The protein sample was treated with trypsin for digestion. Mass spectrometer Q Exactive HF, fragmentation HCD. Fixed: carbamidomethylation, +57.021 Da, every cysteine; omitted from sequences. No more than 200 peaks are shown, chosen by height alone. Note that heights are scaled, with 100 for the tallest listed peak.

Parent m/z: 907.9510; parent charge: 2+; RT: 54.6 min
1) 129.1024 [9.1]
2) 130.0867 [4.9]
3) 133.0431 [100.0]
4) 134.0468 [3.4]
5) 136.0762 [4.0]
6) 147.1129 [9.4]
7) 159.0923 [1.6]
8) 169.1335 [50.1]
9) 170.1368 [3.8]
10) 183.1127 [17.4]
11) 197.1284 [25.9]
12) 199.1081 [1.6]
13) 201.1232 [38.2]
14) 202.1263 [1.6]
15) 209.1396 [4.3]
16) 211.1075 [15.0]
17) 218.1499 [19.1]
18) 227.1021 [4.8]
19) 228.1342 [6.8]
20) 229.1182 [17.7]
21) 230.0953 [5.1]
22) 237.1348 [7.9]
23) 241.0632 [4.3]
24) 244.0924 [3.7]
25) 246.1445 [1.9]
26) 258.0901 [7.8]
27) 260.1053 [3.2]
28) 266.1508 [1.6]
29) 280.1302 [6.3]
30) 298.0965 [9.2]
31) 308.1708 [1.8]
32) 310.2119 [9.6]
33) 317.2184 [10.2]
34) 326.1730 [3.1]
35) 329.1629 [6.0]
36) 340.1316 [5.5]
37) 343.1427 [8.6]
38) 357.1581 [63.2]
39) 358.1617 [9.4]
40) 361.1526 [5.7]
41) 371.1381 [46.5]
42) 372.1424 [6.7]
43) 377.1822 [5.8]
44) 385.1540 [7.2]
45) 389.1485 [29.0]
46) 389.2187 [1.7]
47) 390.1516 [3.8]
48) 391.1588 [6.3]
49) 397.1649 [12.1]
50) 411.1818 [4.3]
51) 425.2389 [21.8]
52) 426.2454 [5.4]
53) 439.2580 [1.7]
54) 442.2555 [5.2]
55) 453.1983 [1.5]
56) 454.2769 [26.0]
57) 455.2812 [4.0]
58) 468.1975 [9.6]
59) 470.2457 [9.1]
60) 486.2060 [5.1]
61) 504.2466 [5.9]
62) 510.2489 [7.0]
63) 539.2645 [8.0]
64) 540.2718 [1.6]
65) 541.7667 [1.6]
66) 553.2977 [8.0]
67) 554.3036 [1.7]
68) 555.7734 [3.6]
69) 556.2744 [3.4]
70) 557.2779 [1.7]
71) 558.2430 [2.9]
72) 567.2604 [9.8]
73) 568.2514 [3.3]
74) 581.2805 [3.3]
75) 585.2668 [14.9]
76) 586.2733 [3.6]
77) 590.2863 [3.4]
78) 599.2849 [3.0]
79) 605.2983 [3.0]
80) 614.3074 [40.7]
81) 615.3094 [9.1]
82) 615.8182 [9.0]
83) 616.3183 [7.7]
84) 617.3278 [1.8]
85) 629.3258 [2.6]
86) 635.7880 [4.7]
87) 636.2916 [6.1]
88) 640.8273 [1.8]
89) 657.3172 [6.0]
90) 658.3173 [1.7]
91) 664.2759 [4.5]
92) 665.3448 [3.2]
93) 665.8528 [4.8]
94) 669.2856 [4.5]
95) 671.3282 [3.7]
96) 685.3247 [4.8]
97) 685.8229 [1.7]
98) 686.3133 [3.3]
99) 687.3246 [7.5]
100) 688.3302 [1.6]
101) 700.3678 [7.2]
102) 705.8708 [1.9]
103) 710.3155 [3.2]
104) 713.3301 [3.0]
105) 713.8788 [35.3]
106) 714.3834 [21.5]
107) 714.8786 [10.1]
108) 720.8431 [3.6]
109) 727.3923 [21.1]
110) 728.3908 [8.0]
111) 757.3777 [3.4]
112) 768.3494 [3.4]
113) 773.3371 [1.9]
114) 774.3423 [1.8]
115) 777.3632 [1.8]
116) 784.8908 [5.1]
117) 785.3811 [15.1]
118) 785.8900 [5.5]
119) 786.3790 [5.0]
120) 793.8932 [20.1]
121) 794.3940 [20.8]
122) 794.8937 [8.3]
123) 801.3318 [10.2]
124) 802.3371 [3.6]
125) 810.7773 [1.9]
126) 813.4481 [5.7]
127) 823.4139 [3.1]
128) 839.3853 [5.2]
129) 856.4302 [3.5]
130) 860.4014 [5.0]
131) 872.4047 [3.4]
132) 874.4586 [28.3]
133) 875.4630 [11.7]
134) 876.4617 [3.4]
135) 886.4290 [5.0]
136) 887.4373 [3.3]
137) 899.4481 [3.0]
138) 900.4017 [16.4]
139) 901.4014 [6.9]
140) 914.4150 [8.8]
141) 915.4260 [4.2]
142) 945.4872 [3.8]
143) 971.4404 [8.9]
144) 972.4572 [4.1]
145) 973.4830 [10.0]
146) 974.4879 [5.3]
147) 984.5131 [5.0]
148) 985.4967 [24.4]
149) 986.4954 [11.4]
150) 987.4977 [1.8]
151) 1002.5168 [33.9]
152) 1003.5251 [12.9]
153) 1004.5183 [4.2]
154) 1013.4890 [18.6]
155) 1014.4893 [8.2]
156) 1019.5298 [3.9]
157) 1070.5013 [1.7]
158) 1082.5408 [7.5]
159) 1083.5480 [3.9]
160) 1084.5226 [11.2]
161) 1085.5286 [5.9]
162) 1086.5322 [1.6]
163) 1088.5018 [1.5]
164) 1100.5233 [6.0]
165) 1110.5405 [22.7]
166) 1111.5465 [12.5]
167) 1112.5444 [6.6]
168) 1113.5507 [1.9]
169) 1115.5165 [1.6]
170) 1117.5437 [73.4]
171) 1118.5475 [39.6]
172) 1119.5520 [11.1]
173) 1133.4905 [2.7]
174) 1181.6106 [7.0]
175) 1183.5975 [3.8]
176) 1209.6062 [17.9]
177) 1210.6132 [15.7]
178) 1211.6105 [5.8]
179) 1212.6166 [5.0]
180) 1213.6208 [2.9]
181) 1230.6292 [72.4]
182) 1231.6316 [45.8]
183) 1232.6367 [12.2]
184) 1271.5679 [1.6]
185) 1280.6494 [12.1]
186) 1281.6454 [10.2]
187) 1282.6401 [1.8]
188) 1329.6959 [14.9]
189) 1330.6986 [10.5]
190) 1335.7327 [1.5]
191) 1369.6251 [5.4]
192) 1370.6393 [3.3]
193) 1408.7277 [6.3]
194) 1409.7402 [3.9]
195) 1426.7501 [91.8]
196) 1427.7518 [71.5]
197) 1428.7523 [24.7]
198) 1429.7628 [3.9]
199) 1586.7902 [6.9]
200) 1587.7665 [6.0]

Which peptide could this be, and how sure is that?
EVCPVLDQFLCHVAK
Estimated probability: 99%

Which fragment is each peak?
m/z 147.1129: y1
m/z 218.1499: y2
m/z 317.2184: y3
m/z 454.2769: y4
m/z 614.3074: y5
m/z 727.3923: y6
m/z 874.4586: y7
m/z 1002.5168: y8
m/z 1117.5437: y9
m/z 1230.6292: y10
m/z 1329.6959: y11
m/z 1426.7501: y12
m/z 713.8788: y12²⁺
m/z 1586.7902: y13
m/z 793.8932: y13²⁺
m/z 229.1182: b2
m/z 389.1485: b3
m/z 486.2060: b4
m/z 585.2668: b5
m/z 1088.5018: b9
m/z 129.1024: y1-H2O
m/z 130.0867: y1-NH3
m/z 985.4967: y8-NH3
m/z 1100.5233: y9-NH3
m/z 1408.7277: y12-H2O
m/z 784.8908: y13-H2O²⁺
m/z 785.3811: y13-NH3²⁺
m/z 211.1075: b2-H2O
m/z 371.1381: b3-H2O
m/z 567.2604: b5-H2O
m/z 1070.5013: b9-H2O
m/z 201.1232: a2
m/z 361.1526: a3
m/z 557.2779: a5
m/z 169.1335: internal-PV-CO
m/z 197.1284: internal-PV
m/z 209.1396: internal-HV-CO
m/z 230.0953: internal-CP-CO
m/z 237.1348: internal-HV
m/z 244.0924: internal-DQ
m/z 258.0901: internal-CP
m/z 260.1053: internal-VC
m/z 298.0965: internal-CH
m/z 308.1708: internal-HVA
m/z 310.2119: internal-PVL
m/z 357.1581: internal-VCP
m/z 389.2187: internal-QFL
m/z 391.1588: internal-DQF
m/z 397.1649: internal-CHV
m/z 411.1818: internal-LCH
m/z 425.2389: internal-PVLD
m/z 470.2457: internal-CPVL
m/z 504.2466: internal-LDQF
m/z 510.2489: internal-LCHV
m/z 553.2977: internal-PVLDQ
m/z 700.3678: internal-PVLDQF
m/z 133.0431: imm(C(cam))
m/z 134.0468: imm(C(cam)) M+1
m/z 170.1368: internal-PV-CO M+1
m/z 202.1263: a2 M+1
m/z 358.1617: internal-VCP M+1
m/z 372.1424: b3-H2O M+1
m/z 390.1516: b3 M+1
m/z 426.2454: internal-PVLD M+1
m/z 455.2812: y4 M+1
m/z 554.3036: internal-PVLDQ M+1
m/z 586.2733: b5 M+1
m/z 615.3094: y5 M+1
m/z 714.3834: y12²⁺ M+1
m/z 714.8786: y12²⁺ M+2
m/z 728.3908: y6 M+1
m/z 785.8900: y13-NH3²⁺ M+1
m/z 794.3940: y13²⁺ M+1
m/z 794.8937: y13²⁺ M+2
m/z 875.4630: y7 M+1
m/z 876.4617: y7 M+2
m/z 986.4954: y8-NH3 M+1
m/z 987.4977: y8-NH3 M+2
m/z 1003.5251: y8 M+1
m/z 1118.5475: y9 M+1
m/z 1119.5520: y9 M+2
m/z 1231.6316: y10 M+1
m/z 1232.6367: y10 M+2
m/z 1330.6986: y11 M+1
m/z 1409.7402: y12-H2O M+1
m/z 1427.7518: y12 M+1
m/z 1428.7523: y12 M+2
m/z 1429.7628: y12 M+3

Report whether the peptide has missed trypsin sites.
Count: 0.

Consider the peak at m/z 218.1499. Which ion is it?
mz=218.1499; ion=y2; description=the last 2 residues (AK), charge 1+

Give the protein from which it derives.
Serine/threonine-protein phosphatase 4 regulatory subunit 2 (PPP4R2, Q9NY27), residues 20 to 34.